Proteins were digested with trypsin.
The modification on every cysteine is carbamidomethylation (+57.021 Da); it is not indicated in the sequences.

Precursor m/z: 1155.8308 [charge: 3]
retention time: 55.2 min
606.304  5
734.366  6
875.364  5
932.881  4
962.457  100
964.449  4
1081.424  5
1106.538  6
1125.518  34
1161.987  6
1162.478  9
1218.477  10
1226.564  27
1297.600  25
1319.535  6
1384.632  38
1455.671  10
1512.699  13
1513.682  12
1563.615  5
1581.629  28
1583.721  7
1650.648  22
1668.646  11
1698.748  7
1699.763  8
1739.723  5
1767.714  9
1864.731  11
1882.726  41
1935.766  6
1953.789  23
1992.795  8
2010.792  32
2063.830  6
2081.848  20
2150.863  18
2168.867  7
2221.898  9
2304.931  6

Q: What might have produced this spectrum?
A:
#1 (ac)-SAANDDAQHEHTFDSVDAGASATYPMQCSALR	0.99

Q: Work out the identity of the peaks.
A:
y8: 962.457
b17: 1882.726
y12: 1384.632
y9: 1125.518
b19: 2010.792
b14: 1581.629
y10: 1226.564
y11: 1297.600
b18: 1953.789
b15-H2O: 1650.648
b20: 2081.848
b21-H2O: 2150.863
y14: 1512.699
b15: 1668.646
b17-H2O: 1864.731
b11: 1218.477
y13: 1455.671
b23-NH3(2+): 1162.478
b16: 1767.714
b22-H2O: 2221.898
b19-H2O: 1992.795
y16 iso1: 1699.763
b21: 2168.867
y15: 1583.721
y16: 1698.748
b18-H2O: 1935.766
b12: 1319.535
b23-H2O(2+): 1161.987
y6: 734.366
b20-H2O: 2063.830
a16: 1739.723
y5: 606.304
b14-H2O: 1563.615
b16-H2O(2+): 875.364
b10: 1081.424
b17-H2O(2+): 932.881

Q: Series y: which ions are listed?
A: y5, y6, y8, y9, y10, y11, y12, y13, y14, y15 and y16.